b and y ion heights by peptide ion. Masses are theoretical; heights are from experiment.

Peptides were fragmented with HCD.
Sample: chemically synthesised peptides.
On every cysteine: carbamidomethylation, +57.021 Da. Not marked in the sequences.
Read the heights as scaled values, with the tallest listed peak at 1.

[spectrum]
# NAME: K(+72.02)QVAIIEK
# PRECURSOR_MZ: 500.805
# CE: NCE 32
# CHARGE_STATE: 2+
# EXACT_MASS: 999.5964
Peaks
147.113 / 1.000 "y1"
276.155 / 0.583 "y2"
329.182 / 0.341 "b2"
363.231 / 0.038 "b6(2+)"
389.239 / 0.548 "y3"
427.753 / 0.009 "b7(2+)"
428.250 / 0.286 "b3"
499.287 / 0.105 "b4"
502.324 / 0.418 "y4"
573.361 / 0.174 "y5"
612.372 / 0.146 "b5"
672.429 / 0.524 "y6"
725.456 / 0.056 "b6"
854.498 / 0.008 "b7"

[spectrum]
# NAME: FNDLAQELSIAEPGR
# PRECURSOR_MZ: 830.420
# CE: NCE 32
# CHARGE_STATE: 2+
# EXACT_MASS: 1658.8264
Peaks
175.119 / 1.000 "y1"
232.140 / 0.078 "y2"
262.119 / 0.399 "b2"
329.193 / 0.852 "y3"
377.146 / 0.584 "b3"
529.273 / 0.248 "y5"
561.267 / 0.055 "b5"
642.351 / 0.180 "y12(2+)"
642.357 / 0.180 "y6"
729.389 / 0.453 "y7"
842.473 / 0.317 "y8"
971.516 / 0.310 "y9"
1099.574 / 0.353 "y10"
1131.568 / 0.028 "b10"
1170.611 / 0.328 "y11"
1283.695 / 0.039 "y12"
1398.722 / 0.082 "y13"
1428.701 / 0.019 "b13"

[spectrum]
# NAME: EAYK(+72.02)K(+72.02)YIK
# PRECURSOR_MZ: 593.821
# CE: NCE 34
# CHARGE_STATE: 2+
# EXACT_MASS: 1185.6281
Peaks
147.113 / 0.677 "y1"
201.087 / 0.161 "b2"
260.197 / 0.304 "y2"
412.250 / 0.093 "y5(2+)"
423.260 / 0.417 "y3"
493.781 / 0.278 "y6(2+)"
623.376 / 1.000 "y4"
764.383 / 0.018 "b5"
823.492 / 0.813 "y5"
927.446 / 0.012 "b6"
986.556 / 0.454 "y6"
1057.593 / 0.059 "y7"

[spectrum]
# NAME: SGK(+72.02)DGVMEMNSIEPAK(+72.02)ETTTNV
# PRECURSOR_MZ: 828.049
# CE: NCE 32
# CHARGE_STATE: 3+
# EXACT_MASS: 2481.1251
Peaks
118.086 / 0.445 "y1"
145.061 / 0.150 "b2"
173.092 / 0.424 "b3(2+)"
232.129 / 0.895 "y2"
345.177 / 0.840 "b3"
374.171 / 0.295 "b7(2+)"
432.719 / 0.082 "y7(2+)"
434.225 / 0.466 "y4"
438.692 / 0.093 "b8(2+)"
460.204 / 0.334 "b4"
504.212 / 0.095 "b9(2+)"
517.225 / 0.064 "b5"
535.272 / 0.150 "y5"
561.234 / 0.154 "b10(2+)"
581.285 / 0.738 "y10(2+)"
604.750 / 0.556 "b11(2+)"
616.294 / 0.805 "b6"
664.315 / 0.451 "y6"
725.813 / 0.200 "b13(2+)"
747.334 / 1.000 "b7"
803.885 / 0.038 "y14(2+)"
864.431 / 0.129 "y7"
868.406 / 0.031 "y15(2+)"
876.377 / 0.642 "b8"
974.437 / 0.100 "b17(2+)"
983.461 / 0.133 "y17(2+)"
1007.417 / 0.227 "b9"
1032.521 / 0.689 "y9"
1121.460 / 0.556 "b10"
1161.563 / 0.156 "y10"
1208.492 / 0.356 "b11"
1274.647 / 0.021 "y11"
1450.619 / 0.016 "b13"
1618.709 / 0.031 "b15"

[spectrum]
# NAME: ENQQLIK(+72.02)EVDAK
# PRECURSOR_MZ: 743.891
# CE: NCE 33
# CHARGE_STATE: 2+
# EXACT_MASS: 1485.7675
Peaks
147.113 / 0.240 "y1"
218.150 / 0.419 "y2"
244.093 / 0.164 "b2"
333.177 / 0.394 "y3"
372.151 / 0.130 "b3"
432.245 / 0.356 "y4"
500.210 / 0.129 "b4"
528.272 / 0.047 "b8(2+)"
561.288 / 0.468 "y5"
613.294 / 0.102 "b5"
761.404 / 1.000 "y6"
874.488 / 0.930 "y7"
987.572 / 0.750 "y8"
1115.631 / 0.245 "y9"
1243.689 / 0.051 "y10"

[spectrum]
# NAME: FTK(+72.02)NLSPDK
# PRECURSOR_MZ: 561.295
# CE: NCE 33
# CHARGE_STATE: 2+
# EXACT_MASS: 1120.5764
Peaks
147.113 / 0.479 "y1"
249.123 / 0.188 "b2"
262.140 / 0.202 "y2"
282.145 / 0.030 "b4(2+)"
359.193 / 1.000 "y3"
437.237 / 0.069 "y7(2+)"
446.225 / 0.640 "y4"
449.239 / 0.064 "b3"
487.761 / 0.136 "y8(2+)"
559.309 / 0.243 "y5"
673.352 / 0.634 "y6"
763.398 / 0.055 "b6"
873.468 / 0.748 "y7"
974.515 / 0.434 "y8"

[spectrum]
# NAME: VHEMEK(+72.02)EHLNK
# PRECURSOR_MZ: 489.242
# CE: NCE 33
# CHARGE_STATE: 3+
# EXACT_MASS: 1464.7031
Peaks
147.113 / 0.363 "y1"
237.135 / 1.000 "b2"
256.153 / 0.104 "y4(2+)"
261.156 / 0.405 "y2"
366.177 / 0.373 "b3"
374.240 / 0.255 "y3"
420.732 / 0.060 "y6(2+)"
485.254 / 0.050 "y7(2+)"
497.218 / 0.322 "b4"
511.299 / 0.285 "y4"
546.743 / 0.101 "b8(2+)"
550.774 / 0.117 "y8(2+)"
615.295 / 0.113 "y9(2+)"
626.260 / 0.052 "b5"
640.341 / 0.220 "y5"
683.825 / 0.060 "y10(2+)"
826.376 / 0.071 "b6"
840.457 / 0.174 "y6"
955.419 / 0.111 "b7"
969.500 / 0.272 "y7"
1100.541 / 0.085 "y8"

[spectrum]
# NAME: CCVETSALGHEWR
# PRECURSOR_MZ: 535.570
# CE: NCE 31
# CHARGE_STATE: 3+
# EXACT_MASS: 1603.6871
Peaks
175.119 / 1.000 "y1"
314.154 / 0.014 "y4(2+)"
321.069 / 0.055 "b2"
342.664 / 0.012 "y5(2+)"
361.198 / 0.053 "y2"
420.137 / 0.016 "b3"
478.241 / 0.018 "y8(2+)"
528.765 / 0.047 "y9(2+)"
549.180 / 0.020 "b4"
593.286 / 0.023 "y10(2+)"
627.300 / 0.039 "y4"
642.820 / 0.035 "y11(2+)"
650.227 / 0.007 "b5"
684.321 / 0.114 "y5"
722.836 / 0.065 "y12(2+)"
797.405 / 0.033 "y6"
868.442 / 0.009 "y7"
955.474 / 0.029 "y8"
1056.522 / 0.011 "y9"

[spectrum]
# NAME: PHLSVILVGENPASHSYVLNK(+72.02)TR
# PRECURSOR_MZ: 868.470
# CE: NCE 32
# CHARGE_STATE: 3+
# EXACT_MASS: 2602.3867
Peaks
175.119 / 0.355 "y1"
235.119 / 1.000 "b2"
348.203 / 0.186 "b3"
352.208 / 0.009 "y5(2+)"
435.235 / 0.095 "b4"
476.283 / 0.015 "y3"
523.306 / 0.023 "b10(2+)"
534.303 / 0.083 "b5"
590.326 / 0.064 "y4"
595.320 / 0.044 "y9(2+)"
638.836 / 0.015 "y10(2+)"
647.388 / 0.152 "b6"
674.354 / 0.041 "y11(2+)"
703.410 / 0.133 "y5"
722.881 / 0.106 "y12(2+)"
760.472 / 0.071 "b7"
779.902 / 0.018 "y13(2+)"
802.478 / 0.057 "y6"
872.934 / 0.144 "y15(2+)"
901.465 / 0.018 "b17(2+)"
922.469 / 0.175 "y16(2+)"
965.541 / 0.076 "y7"
979.010 / 0.136 "y17(2+)"
1007.541 / 0.011 "b19(2+)"
1035.553 / 0.065 "y18(2+)"
1045.604 / 0.010 "b10"
1052.573 / 0.177 "y8"
1085.087 / 0.069 "y19(2+)"
1128.603 / 0.216 "y20(2+)"
1164.621 / 0.013 "b21(2+)"
1185.145 / 0.149 "y21(2+)"
1189.632 / 0.151 "y9"
1253.674 / 0.034 "y22(2+)"
1276.664 / 0.172 "y10"
1414.769 / 0.014 "b14"
1444.754 / 0.247 "y12"
1558.797 / 0.030 "y13"
1744.861 / 0.023 "y15"